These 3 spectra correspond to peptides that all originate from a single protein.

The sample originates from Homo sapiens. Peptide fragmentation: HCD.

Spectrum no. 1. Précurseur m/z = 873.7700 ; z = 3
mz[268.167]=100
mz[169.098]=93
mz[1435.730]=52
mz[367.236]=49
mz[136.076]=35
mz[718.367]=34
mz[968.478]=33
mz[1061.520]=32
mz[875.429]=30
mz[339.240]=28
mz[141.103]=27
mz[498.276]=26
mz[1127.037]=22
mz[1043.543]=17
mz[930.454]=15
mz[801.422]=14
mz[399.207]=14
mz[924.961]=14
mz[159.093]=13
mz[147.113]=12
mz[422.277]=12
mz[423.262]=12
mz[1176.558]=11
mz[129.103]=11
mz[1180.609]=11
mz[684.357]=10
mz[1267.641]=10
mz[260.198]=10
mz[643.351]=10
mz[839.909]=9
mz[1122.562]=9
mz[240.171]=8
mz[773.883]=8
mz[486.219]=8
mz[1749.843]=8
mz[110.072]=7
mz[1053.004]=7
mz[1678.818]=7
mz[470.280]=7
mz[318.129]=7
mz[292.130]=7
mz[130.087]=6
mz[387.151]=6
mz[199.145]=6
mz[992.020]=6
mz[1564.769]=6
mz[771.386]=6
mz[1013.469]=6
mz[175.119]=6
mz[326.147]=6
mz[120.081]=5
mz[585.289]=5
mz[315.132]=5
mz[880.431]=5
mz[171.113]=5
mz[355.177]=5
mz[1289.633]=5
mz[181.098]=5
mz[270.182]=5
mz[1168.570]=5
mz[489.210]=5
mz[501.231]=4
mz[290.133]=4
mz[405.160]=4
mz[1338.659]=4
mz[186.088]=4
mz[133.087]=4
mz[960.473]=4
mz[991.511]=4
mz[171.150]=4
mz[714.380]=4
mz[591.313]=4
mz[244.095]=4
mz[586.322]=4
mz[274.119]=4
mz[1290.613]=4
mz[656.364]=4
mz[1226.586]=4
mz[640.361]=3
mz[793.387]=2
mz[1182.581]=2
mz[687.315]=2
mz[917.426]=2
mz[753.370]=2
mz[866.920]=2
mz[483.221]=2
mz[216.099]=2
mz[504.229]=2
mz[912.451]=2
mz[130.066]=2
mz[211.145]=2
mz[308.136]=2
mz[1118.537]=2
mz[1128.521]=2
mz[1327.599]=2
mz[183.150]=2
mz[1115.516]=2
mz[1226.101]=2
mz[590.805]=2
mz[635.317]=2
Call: PAVVMWSVANEPASHLESAGYYLK
Confidence: high
Runners-up: none found
Fragment ions: 110.072 = immonium H, 129.103 = y1-H2O, 130.087 = y1-NH3, 136.076 = immonium Y, 141.103 = a2, 147.113 = y1, 159.093 = immonium W, 169.098 = b2, 171.113 = int(AV), 171.150 = int(VV-CO), 186.088 = int(AN), 199.145 = int(VV), 216.099 = int(SAG), 240.171 = a3, 244.095 = int(NE), 260.198 = y2, 268.167 = b3, 270.182 = int(AVV), 274.119 = int(WS), 290.133 = int(MW-CO), 292.130 = int(AGY), 315.132 = int(ANE), 318.129 = int(MW), 339.240 = a4, 367.236 = b4, 387.151 = int(MWS-H2O), 405.160 = int(MWS), 423.262 = y3, 470.280 = a5, 498.276 = b5, 504.229 = int(VMWS), 586.322 = y4, 590.805 = y10++, 635.317 = int(PASHLE), 643.351 = y5, 656.364 = a6, 684.357 = b6, 714.380 = y6, 718.367 = y13++, 753.370 = b7-H2O, 771.386 = b7, 773.883 = y14-H2O++, 801.422 = y7, 839.909 = y15++, 866.920 = y16-NH3++, 875.429 = y16++, 912.451 = y8-H2O, 924.961 = y17++, 930.454 = y8, 968.478 = y18++, 1043.543 = y9, 1053.004 = y19-NH3++, 1061.520 = y19++, 1118.537 = y20-NH3++, 1127.037 = y20++, 1180.609 = y10, 1226.101 = y22++, 1267.641 = y11, 1338.659 = y12, 1435.730 = y13, 1564.769 = y14, 1678.818 = y15, 1749.843 = y16

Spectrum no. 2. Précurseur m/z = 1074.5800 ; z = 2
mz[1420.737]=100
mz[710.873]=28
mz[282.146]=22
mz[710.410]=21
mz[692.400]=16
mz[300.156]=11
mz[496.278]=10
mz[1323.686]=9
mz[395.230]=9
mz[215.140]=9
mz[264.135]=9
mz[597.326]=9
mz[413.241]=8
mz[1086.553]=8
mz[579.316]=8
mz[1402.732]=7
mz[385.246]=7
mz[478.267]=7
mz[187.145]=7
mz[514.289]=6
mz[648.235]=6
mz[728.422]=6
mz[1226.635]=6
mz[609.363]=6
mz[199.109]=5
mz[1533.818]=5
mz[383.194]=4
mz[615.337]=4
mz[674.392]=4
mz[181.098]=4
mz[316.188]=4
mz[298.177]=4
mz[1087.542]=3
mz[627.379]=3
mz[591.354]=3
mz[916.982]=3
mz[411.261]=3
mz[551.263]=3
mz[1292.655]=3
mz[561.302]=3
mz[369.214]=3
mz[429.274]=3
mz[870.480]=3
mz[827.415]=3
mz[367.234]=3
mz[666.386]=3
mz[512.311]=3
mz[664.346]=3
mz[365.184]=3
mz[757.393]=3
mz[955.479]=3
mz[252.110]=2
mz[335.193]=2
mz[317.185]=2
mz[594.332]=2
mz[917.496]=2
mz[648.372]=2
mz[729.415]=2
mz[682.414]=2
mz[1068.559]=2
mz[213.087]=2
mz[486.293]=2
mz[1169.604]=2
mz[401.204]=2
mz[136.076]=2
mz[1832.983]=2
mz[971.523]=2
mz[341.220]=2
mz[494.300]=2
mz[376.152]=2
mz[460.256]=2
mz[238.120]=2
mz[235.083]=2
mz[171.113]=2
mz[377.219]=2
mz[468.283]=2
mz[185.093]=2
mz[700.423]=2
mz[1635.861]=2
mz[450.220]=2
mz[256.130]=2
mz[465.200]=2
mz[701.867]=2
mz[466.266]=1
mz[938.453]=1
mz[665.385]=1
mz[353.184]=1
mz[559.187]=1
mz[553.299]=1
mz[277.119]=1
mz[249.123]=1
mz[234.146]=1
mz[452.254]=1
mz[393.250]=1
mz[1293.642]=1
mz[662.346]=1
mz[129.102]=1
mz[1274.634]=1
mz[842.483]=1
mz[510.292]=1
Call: TLTPTTLPPGTIQYLTDTSK
Confidence: high
Runners-up: none found
Fragment ions: 129.102 = y1-H2O, 136.076 = immonium Y, 171.113 = int(TP-CO), 181.098 = int(TP-H2O), 187.145 = a2, 199.109 = int(TP), 215.140 = b2, 234.146 = y2, 238.120 = int(PGT-H2O), 256.130 = int(PGT), 282.146 = int(TPT-H2O), 298.177 = b3-H2O, 300.156 = int(TPT), 316.188 = b3, 317.185 = y3-H2O, 335.193 = y3, 353.184 = int(PPGT), 369.214 = int(PGTI), 385.246 = a4, 395.230 = b4-H2O, 401.204 = int(TPTT), 413.241 = b4, 450.220 = y4, 466.266 = int(PPGTI), 486.293 = a5, 496.278 = b5-H2O, 510.292 = int(PTTLP), 514.289 = b5, 551.263 = y5, 597.326 = b6-H2O, 615.337 = b6, 662.346 = y12++, 664.346 = y6, 700.423 = a7, 701.867 = y13-H2O++, 710.410 = b7-H2O, 710.873 = y13++, 728.422 = b7, 827.415 = y7, 916.982 = y17++, 938.453 = y8-NH3, 955.479 = y8, 1068.559 = y9, 1169.604 = y10, 1226.635 = y11, 1323.686 = y12, 1402.732 = y13-H2O, 1420.737 = y13, 1533.818 = y14, 1832.983 = y17

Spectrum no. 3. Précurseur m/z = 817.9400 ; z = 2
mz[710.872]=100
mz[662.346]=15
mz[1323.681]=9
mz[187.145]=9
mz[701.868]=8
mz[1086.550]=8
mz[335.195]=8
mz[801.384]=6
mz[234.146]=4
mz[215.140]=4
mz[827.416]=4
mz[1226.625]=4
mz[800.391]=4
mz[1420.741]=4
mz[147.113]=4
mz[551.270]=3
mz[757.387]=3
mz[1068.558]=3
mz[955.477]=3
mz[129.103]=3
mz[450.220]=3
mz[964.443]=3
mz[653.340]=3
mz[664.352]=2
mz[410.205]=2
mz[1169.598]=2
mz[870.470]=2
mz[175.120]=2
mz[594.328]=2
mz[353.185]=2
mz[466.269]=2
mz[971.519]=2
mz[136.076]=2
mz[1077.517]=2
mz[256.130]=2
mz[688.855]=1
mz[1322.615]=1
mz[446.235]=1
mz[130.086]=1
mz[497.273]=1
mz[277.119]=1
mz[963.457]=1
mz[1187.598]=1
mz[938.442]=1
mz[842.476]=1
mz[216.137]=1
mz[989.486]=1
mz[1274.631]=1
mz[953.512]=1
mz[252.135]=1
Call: TLPPGTIQYLTDTSK
Confidence: high
Runners-up: none found
Fragment ions: 129.103 = y1-H2O, 130.086 = y1-NH3, 136.076 = immonium Y, 147.113 = y1, 187.145 = a2, 215.140 = b2, 216.137 = y2-H2O, 234.146 = y2, 252.135 = int(PPG), 256.130 = int(PGT), 335.195 = y3, 353.185 = int(PPGT), 450.220 = y4, 466.269 = b5, 497.273 = int(PGTIQ), 551.270 = y5, 594.328 = int(PPGTIQ), 653.340 = y12-H2O++, 662.346 = y12++, 664.352 = y6, 701.868 = y13-H2O++, 710.872 = y13++, 827.416 = y7, 938.442 = y8-NH3, 953.512 = b9-H2O, 955.477 = y8, 971.519 = b9, 1068.558 = y9, 1169.598 = y10, 1226.625 = y11, 1323.681 = y12, 1420.741 = y13

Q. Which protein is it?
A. Beta-glucuronidase (GUSB, P08236).

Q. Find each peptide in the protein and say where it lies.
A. TLTPTTLPPGTIQYLTDTSK (175-194), TLPPGTIQYLTDTSK (180-194), PAVVMWSVANEPASHLESAGYYLK (441-464).

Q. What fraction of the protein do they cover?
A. 44 of 651 amino acid residues (7%).